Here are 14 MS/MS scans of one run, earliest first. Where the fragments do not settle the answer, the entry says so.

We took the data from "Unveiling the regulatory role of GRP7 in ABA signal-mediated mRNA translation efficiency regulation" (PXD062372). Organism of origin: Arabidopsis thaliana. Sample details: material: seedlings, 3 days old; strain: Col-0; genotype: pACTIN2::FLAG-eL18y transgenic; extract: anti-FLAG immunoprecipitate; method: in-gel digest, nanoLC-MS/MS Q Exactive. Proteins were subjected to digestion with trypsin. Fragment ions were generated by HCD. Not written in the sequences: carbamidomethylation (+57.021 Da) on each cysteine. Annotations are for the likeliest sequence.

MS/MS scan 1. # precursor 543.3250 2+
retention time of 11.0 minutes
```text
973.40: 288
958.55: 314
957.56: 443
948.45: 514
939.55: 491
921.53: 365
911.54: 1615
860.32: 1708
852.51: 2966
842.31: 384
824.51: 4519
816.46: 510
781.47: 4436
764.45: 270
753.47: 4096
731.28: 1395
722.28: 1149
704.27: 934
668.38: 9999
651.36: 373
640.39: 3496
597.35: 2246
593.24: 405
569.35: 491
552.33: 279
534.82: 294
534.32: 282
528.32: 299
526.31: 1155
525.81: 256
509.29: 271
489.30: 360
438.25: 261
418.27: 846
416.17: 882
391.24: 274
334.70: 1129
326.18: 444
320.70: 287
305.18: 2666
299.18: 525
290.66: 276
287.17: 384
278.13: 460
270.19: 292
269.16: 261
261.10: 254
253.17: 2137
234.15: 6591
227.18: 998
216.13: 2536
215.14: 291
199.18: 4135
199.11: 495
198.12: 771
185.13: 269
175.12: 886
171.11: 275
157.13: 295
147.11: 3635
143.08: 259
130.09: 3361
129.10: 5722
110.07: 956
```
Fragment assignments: 147.11 = y(1) +K, 234.15 = y(2) +S, 305.18 = y(3) +A, 418.27 = y(4) +L, 489.30 = y(5) +A, 816.46 = y(9), 270.19 = b(2) +LR, 526.31 = b(5) +GQA, 597.35 = b(6) +A, 299.18 = b(6)++, 668.38 = b(7) +A, 334.70 = b(7)++, 781.47 = b(8) +L, 391.24 = b(8)++, 852.51 = b(9) +A, 939.55 = b(10) +S, 129.10 = y(1)-H2O, 130.09 = y(1)-NH3, 216.13 = y(2)-H2O, 287.17 = y(3)-H2O, 253.17 = b(2)-NH3, 438.25 = b(4)-NH3, 290.66 = b(6)-NH3++, 651.36 = b(7)-NH3, 326.18 = b(7)-NH3++, 764.45 = b(8)-NH3, 921.53 = b(10)-H2O, 569.35 = a(6), 640.39 = a(7), 753.47 = a(8), 824.51 = a(9), 911.54 = a(10), 534.32 = precursor-H2O++, 143.08 = int(AA), 157.13 = int(AL-CO), 185.13 = int(AL), 534.82 = precursor-H2O++ isotope
Plausible peptides: {"LRGQAAALASK": 0.99}

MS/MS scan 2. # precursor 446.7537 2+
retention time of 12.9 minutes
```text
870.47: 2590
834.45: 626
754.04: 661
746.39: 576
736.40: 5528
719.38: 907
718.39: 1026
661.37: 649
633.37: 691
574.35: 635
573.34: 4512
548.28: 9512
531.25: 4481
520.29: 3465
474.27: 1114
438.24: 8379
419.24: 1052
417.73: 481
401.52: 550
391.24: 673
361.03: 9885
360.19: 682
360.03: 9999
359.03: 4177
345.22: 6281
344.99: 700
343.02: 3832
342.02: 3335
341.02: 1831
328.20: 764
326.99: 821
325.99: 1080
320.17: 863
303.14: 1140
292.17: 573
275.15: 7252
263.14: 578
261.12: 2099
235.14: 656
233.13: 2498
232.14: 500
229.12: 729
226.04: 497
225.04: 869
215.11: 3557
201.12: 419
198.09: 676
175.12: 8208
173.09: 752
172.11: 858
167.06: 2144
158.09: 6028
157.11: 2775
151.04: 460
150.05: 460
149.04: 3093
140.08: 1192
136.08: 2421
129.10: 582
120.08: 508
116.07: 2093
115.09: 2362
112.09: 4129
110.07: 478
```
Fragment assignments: 175.12 = y(1) +R, 232.14 = y(2) +G, 345.22 = y(3) +I, 474.27 = y(4) +E, 573.34 = y(5) +V, 736.40 = y(6) +Y, 320.17 = b(2) +RY, 419.24 = b(3) +V, 548.28 = b(4) +E, 661.37 = b(5) +I, 718.39 = b(6) +G, 157.11 = y(1)-H2O, 158.09 = y(1)-NH3, 215.11 = y(2)-NH3, 328.20 = y(3)-NH3, 719.38 = y(6)-NH3, 360.19 = y(6)-NH3++, 303.14 = b(2)-NH3, 531.25 = b(4)-NH3, 292.17 = a(2), 391.24 = a(3), 520.29 = a(4), 633.37 = a(5), 438.24 = precursor-NH3++, 201.12 = int(VE-CO), 229.12 = int(VE), 235.14 = int(YV-CO), 263.14 = int(YV), 112.09 = immonium R-NH3, 136.08 = immonium Y
Plausible peptides: {"RYVEIGR": 0.99}

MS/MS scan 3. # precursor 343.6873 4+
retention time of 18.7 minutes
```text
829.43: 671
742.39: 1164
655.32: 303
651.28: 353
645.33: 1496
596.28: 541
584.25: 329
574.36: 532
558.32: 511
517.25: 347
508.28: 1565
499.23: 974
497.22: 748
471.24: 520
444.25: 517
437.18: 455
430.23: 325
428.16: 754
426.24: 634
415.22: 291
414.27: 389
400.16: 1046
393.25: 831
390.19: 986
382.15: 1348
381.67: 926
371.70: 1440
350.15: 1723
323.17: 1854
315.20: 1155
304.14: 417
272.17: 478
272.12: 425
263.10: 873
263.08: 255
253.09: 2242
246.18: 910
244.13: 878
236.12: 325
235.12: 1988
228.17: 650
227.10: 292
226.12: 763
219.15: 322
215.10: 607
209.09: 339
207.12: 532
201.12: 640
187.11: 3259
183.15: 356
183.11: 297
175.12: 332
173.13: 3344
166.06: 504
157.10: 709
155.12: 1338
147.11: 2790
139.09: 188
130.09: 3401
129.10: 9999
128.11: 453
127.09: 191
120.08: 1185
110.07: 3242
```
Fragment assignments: 147.11 = y(1) +K, 246.18 = y(2) +V, 393.25 = y(3) +F, 508.28 = y(4) +D, 645.33 = y(5) +H, 323.17 = y(5)++, 742.39 = y(6) +P, 371.70 = y(6)++, 829.43 = y(7) +S, 415.22 = y(7)++, 201.12 = b(2) +TV, 444.25 = b(4) +KD, 129.10 = y(1)-H2O, 130.09 = y(1)-NH3, 228.17 = y(2)-H2O, 183.11 = b(2)-H2O, 426.24 = b(4)-H2O, 173.13 = a(2), 350.15 = int(PHD), 400.16 = int(HDF), 430.23 = int(KDVS), 437.18 = int(SPHD), 497.22 = int(PHDF), 499.23 = int(HDFV), 596.28 = int(PHDFV), 110.07 = immonium H, 120.08 = immonium F
Plausible peptides: {"TVKDVSPHDFVK": 0.99}

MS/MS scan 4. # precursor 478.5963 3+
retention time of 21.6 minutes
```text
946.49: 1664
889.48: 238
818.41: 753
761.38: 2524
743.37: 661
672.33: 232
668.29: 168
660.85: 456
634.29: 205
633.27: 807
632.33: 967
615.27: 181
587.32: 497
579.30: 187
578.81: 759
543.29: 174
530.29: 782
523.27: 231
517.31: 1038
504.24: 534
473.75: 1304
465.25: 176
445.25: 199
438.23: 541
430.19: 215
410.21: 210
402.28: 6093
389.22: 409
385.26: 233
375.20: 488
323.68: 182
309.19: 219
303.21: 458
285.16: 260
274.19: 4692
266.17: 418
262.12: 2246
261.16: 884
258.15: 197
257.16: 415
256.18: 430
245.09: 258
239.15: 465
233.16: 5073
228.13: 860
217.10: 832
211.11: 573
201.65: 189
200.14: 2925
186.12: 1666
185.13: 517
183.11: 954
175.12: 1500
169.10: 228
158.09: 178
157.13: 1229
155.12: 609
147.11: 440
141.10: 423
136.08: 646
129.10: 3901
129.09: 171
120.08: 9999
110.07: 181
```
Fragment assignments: 147.11 = y(1) +K, 303.21 = y(2) +R, 402.28 = y(3) +V, 201.65 = y(3)++, 517.31 = y(4) +D, 632.33 = y(5) +D, 761.38 = y(6) +E, 889.48 = y(7) +K, 445.25 = y(7)++, 946.49 = y(8) +G, 473.75 = y(8)++, 530.29 = y(9)++ +L, 587.32 = y(10)++ +N, 660.85 = y(11)++ +F, 261.16 = b(2) +LF, 375.20 = b(3) +N, 129.10 = y(1)-H2O, 385.26 = y(3)-NH3, 743.37 = y(6)-H2O, 578.81 = y(10)-NH3++, 233.16 = a(2), 186.12 = int(GK), 200.14 = int(NL-CO), 228.13 = int(NL), 256.18 = int(VR), 258.15 = int(KE), 262.12 = int(FN), 285.16 = int(NLG), 430.19 = int(GKED), 120.08 = immonium F
Plausible peptides: {"LFNLGKEDDVRK": 0.99}

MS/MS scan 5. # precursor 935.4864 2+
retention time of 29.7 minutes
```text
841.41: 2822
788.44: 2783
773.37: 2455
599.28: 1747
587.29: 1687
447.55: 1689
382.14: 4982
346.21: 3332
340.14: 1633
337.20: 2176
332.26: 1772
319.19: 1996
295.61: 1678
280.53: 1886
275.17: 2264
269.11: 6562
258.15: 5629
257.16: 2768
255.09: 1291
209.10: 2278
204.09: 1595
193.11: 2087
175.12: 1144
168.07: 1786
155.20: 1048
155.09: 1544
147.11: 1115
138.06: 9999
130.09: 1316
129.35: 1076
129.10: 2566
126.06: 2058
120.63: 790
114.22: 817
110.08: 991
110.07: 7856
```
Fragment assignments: 147.11 = y(1) +K, 275.17 = y(2) +Q, 346.21 = y(3) +A, 337.20 = b(3) +KAH, 599.28 = b(5) +MM, 841.41 = b(7) +EI, 129.10 = y(1)-H2O, 130.09 = y(1)-NH3, 257.16 = y(2)-H2O, 258.15 = y(2)-NH3, 319.19 = b(3)-H2O, 340.14 = int(AHM), 110.07 = immonium H
Plausible peptides: {"KAHMMEIQINGGTIAQK": 0.90}

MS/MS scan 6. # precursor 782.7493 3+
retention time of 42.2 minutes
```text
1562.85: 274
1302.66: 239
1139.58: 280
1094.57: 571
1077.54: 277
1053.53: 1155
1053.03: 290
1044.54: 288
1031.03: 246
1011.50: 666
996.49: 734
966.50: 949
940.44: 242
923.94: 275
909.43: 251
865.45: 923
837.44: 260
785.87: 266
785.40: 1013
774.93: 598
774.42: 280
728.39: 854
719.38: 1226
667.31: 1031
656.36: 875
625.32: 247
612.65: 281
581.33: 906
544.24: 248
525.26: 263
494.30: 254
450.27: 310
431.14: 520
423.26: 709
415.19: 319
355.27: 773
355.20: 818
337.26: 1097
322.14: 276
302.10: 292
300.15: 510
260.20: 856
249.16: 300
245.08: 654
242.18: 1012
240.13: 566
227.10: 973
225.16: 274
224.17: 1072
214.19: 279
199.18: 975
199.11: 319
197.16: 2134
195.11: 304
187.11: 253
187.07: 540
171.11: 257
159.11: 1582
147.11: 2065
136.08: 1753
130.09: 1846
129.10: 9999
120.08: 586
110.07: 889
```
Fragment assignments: 147.11 = y(1) +K, 260.20 = y(2) +I, 423.26 = y(3) +Y, 494.30 = y(4) +A, 581.33 = y(5) +S, 728.39 = y(6) +F, 865.45 = y(7) +H, 966.50 = y(8) +T, 1094.57 = y(9) +Q, 996.49 = y(17)++, 1053.03 = y(18)++ +L, 242.18 = b(2) +KL, 355.27 = b(3) +L, 656.36 = b(6) +GED, 785.40 = b(7) +E, 1011.50 = b(9) +PE, 1139.58 = b(10) +K, 129.10 = y(1)-H2O, 130.09 = y(1)-NH3, 1077.54 = y(9)-NH3, 224.17 = b(2)-H2O, 225.16 = b(2)-NH3, 337.26 = b(3)-H2O, 214.19 = a(2), 171.11 = int(LG), 187.07 = int(GE), 199.11 = int(EP-CO), 227.10 = int(EP), 245.08 = int(ED), 300.15 = int(LGE), 302.10 = int(GED), 322.14 = int(SAY), 355.20 = int(PEK), 415.19 = int(LGED), 431.14 = int(GEDE), 110.07 = immonium H, 120.08 = immonium F, 136.08 = immonium Y
Plausible peptides: {"KLLGEDEPEKLQTHFSAYIK": 0.99}

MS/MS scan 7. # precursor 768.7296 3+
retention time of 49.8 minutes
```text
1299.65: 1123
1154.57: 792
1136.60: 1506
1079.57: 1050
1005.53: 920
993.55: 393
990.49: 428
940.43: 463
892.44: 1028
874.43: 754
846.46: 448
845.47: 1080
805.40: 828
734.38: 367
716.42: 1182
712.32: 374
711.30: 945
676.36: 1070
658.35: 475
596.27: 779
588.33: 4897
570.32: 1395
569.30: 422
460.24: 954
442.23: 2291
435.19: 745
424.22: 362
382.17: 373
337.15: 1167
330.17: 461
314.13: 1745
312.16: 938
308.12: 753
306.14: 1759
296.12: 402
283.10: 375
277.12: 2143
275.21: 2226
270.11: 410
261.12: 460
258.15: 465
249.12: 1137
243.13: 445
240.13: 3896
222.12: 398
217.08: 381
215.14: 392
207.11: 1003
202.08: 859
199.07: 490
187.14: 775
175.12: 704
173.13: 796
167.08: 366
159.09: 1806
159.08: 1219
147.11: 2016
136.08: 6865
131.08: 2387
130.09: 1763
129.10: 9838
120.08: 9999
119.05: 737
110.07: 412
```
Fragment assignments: 147.11 = y(1) +K, 275.21 = y(2) +K, 588.33 = y(5) +PSE, 716.42 = y(6) +K, 845.47 = y(7) +E, 1079.57 = y(9) +SF, 1136.60 = y(10) +G, 1299.65 = y(11) +Y, 159.08 = b(2) +SA, 306.14 = b(3) +F, 435.19 = b(4) +E, 676.36 = b(6) +KL, 805.40 = b(7) +E, 892.44 = b(8) +S, 1005.53 = b(9) +I, 129.10 = y(1)-H2O, 130.09 = y(1)-NH3, 570.32 = y(5)-H2O, 658.35 = b(6)-H2O, 874.43 = b(8)-H2O, 131.08 = a(2), 199.07 = int(ES-H2O), 215.14 = int(LE-CO), 217.08 = int(ES), 240.13 = int(EK-H2O), 243.13 = int(LE), 249.12 = int(FE-CO), 258.15 = int(EK), 277.12 = int(FE), 296.12 = int(PSE-H2O), 308.12 = int(YGS), 312.16 = int(LES-H2O), 314.13 = int(PSE), 330.17 = int(LES), 442.23 = int(EKPS), 120.08 = immonium F, 136.08 = immonium Y
Plausible peptides: {"SAFEKLESIYGSFEKPSEKK": 0.99}

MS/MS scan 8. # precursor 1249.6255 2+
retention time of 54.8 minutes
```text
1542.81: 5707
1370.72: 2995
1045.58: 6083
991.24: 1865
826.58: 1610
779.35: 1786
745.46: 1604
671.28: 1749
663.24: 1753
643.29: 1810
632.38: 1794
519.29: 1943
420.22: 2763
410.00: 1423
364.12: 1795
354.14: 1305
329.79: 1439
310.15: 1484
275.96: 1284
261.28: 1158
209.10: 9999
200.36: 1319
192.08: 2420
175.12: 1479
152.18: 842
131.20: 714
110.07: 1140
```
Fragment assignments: 175.12 = y(1) +R, 420.22 = y(4) +SAS, 519.29 = y(5) +V, 632.38 = y(6) +I, 745.46 = y(7) +I, 1045.58 = y(10) +NAD, 1370.72 = y(13) +PID, 1542.81 = y(15) +AT, 209.10 = b(2) +AH, 310.15 = b(3) +T, 671.28 = b(6) +DM[Oxidation]V, 110.07 = immonium H
Plausible peptides: {"AHTDM[Oxidation]VTAIATPIDNADIIVSASR": 0.90}

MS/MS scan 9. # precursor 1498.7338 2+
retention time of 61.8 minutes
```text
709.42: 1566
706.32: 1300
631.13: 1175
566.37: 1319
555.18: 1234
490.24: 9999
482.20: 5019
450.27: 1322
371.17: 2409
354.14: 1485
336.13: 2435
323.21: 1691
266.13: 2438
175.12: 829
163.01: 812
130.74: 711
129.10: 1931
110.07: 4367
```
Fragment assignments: 175.12 = y(1) +R, 490.24 = y(4) +SPM, 706.32 = y(6) +TD, 354.14 = b(3) +TDH, 482.20 = b(4) +Q, 336.13 = b(3)-H2O, 266.13 = int(HQ), 110.07 = immonium H
Plausible peptides: {"TDHQPIKEGALGNIPIIAFCDTDSPMR": 0.60}

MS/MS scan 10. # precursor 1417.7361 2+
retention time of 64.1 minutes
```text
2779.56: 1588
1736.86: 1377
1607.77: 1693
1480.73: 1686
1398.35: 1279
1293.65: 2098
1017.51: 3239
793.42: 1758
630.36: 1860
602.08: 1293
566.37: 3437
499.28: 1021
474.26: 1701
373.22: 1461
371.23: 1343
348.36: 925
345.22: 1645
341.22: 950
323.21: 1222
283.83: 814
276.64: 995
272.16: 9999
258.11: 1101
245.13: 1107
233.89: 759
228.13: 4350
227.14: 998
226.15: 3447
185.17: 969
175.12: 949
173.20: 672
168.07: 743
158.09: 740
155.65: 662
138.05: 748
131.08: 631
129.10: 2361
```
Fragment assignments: 175.12 = y(1) +R, 345.22 = y(3) +LG, 474.26 = y(4) +E, 630.36 = y(6) +GV, 793.42 = y(7) +Y, 1017.51 = y(9) +SH, 1293.65 = y(11) +YL, 1607.77 = y(13) +QW, 272.16 = b(3) +SAI, 371.23 = b(4) +V, 499.28 = b(5) +Q, 158.09 = y(1)-NH3, 131.08 = a(2), 228.13 = int(VQ), 245.13 = int(PF), 258.11 = int(DAA), 341.22 = int(IVQ), 373.22 = int(PFK)
Plausible peptides: {"SAIVQVDAAPFKQWYLSHYGVELGR": 0.90}

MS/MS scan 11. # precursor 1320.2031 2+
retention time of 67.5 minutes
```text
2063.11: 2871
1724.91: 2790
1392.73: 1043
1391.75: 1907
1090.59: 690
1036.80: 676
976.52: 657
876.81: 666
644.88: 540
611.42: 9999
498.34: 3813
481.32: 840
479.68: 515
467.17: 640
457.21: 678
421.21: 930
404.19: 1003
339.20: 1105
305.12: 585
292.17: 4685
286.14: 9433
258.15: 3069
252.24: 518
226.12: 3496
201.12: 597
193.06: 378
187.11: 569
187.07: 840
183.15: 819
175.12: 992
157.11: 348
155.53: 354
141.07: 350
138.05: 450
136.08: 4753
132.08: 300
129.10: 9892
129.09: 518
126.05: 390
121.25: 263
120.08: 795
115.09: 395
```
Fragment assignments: 175.12 = y(1) +R, 498.34 = y(4) +PIL, 611.42 = y(5) +L, 1090.59 = y(9), 1391.75 = y(12) +STL, 1724.91 = y(15) +GYI, 2063.11 = y(18) +PQL, 187.07 = b(2) +AD, 286.14 = b(3) +V, 157.11 = y(1)-H2O, 481.32 = y(4)-NH3, 258.15 = a(3), 201.12 = int(IS), 226.12 = int(PQ), 292.17 = int(YK), 339.20 = int(PQL), 421.21 = int(GYIS), 136.08 = immonium Y
Plausible peptides: {"ADVYKPQLGYISTLNSYDLPILR": 0.90}

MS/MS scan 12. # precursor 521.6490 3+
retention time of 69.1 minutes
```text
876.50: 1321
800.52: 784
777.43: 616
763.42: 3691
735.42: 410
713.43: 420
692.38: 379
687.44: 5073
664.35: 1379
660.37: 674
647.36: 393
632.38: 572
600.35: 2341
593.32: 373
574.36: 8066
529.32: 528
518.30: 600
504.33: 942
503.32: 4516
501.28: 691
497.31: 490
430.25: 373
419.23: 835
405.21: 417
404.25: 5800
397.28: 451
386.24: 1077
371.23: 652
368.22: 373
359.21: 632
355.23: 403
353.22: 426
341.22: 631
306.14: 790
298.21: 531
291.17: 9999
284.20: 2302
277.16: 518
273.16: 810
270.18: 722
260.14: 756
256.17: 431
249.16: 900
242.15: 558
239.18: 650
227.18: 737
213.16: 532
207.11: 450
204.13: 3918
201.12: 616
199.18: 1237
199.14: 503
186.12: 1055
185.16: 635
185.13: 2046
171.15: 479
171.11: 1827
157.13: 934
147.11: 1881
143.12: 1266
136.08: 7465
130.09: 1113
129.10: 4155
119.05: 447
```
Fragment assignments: 147.11 = y(1) +K, 204.13 = y(2) +G, 291.17 = y(3) +S, 404.25 = y(4) +L, 503.32 = y(5) +V, 574.36 = y(6) +A, 687.44 = y(7) +L, 800.52 = y(8) +L, 260.14 = b(2) +MK, 359.21 = b(3) +V, 529.32 = b(5) +VA, 600.35 = b(6) +A, 763.42 = b(7) +Y, 876.50 = b(8) +L, 129.10 = y(1)-H2O, 130.09 = y(1)-NH3, 186.12 = y(2)-H2O, 273.16 = y(3)-H2O, 386.24 = y(4)-H2O, 143.12 = int(VA-CO), 157.13 = int(LA-CO), 171.11 = int(VA), 171.15 = int(VV-CO), 185.13 = int(LA), 185.16 = int(VL-CO), 199.14 = int(VV), 199.18 = int(LL-CO), 201.12 = int(LS), 213.16 = int(VL), 227.18 = int(LL), 242.15 = int(VAA), 249.16 = int(YL-CO), 270.18 = int(VVA), 277.16 = int(YL), 284.20 = int(LAV), 298.21 = int(LLA), 306.14 = int(AAY), 341.22 = int(VVAA), 371.23 = int(AVLS), 397.28 = int(LLAV), 405.21 = int(VAAY), 419.23 = int(AAYL), 136.08 = immonium Y
Plausible peptides: {"MKVVAAYLLAVLSGK": 0.99}

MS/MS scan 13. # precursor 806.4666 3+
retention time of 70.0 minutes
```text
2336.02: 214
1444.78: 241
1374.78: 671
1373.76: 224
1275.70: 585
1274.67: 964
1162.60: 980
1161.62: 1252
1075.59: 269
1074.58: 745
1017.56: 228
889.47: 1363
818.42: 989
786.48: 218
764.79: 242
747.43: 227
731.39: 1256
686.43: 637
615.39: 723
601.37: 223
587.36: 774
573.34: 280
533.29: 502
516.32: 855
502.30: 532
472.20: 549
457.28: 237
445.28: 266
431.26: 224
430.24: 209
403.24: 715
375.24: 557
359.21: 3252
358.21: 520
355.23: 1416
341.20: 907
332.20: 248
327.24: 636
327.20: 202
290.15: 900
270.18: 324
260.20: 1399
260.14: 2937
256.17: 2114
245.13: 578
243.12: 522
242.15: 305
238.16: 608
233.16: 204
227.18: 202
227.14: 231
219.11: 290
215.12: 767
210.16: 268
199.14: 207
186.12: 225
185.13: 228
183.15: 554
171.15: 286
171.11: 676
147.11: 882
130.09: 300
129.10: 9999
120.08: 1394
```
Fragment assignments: 147.11 = y(1) +K, 260.20 = y(2) +I, 533.29 = y(5) +TGD, 731.39 = y(7) +PT, 818.42 = y(8) +S, 889.47 = y(9) +A, 1017.56 = y(10) +K, 1074.58 = y(11) +G, 1161.62 = y(12) +S, 1274.67 = y(13) +L, 1373.76 = y(14) +V, 1444.78 = y(15) +A, 260.14 = b(2) +MK, 359.21 = b(3) +V, 747.43 = b(7), 129.10 = y(1)-H2O, 130.09 = y(1)-NH3, 243.12 = b(2)-NH3, 341.20 = b(3)-H2O, 242.15 = int(VAA), 270.18 = int(VVA), 290.15 = int(AAF), 327.24 = int(KVV), 332.20 = int(AFL), 403.24 = int(AAFL), 445.28 = int(AFLL), 472.20 = int(PTTGD), 120.08 = immonium F
Plausible peptides: {"MKVVAAFLLAVLSGKASPTTGDIK": 0.99}

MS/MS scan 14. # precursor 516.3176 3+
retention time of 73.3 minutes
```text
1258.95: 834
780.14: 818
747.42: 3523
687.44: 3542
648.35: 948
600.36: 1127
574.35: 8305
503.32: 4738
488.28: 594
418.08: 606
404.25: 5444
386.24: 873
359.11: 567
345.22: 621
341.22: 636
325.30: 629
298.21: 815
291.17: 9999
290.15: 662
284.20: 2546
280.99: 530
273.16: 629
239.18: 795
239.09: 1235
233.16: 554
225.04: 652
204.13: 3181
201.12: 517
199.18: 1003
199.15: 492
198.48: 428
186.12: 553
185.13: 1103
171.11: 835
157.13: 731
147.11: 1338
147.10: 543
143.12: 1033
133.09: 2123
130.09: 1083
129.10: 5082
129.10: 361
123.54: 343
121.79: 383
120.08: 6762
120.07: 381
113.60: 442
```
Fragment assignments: 147.11 = y(1) +K, 204.13 = y(2) +G, 291.17 = y(3) +S, 404.25 = y(4) +L, 503.32 = y(5) +V, 574.35 = y(6) +A, 687.44 = y(7) +L, 600.36 = b(6), 747.42 = b(7) +F, 129.10 = y(1)-H2O, 130.09 = y(1)-NH3, 186.12 = y(2)-H2O, 273.16 = y(3)-H2O, 386.24 = y(4)-H2O, 143.12 = int(VA-CO), 157.13 = int(LA-CO), 171.11 = int(VA), 185.13 = int(LA), 199.15 = int(VV), 201.12 = int(LS), 284.20 = int(LAV), 290.15 = int(AAF), 298.21 = int(LLA), 341.22 = int(VVAA), 120.08 = immonium F
Plausible peptides: {"MKVVAAFLLAVLSGK": 0.99}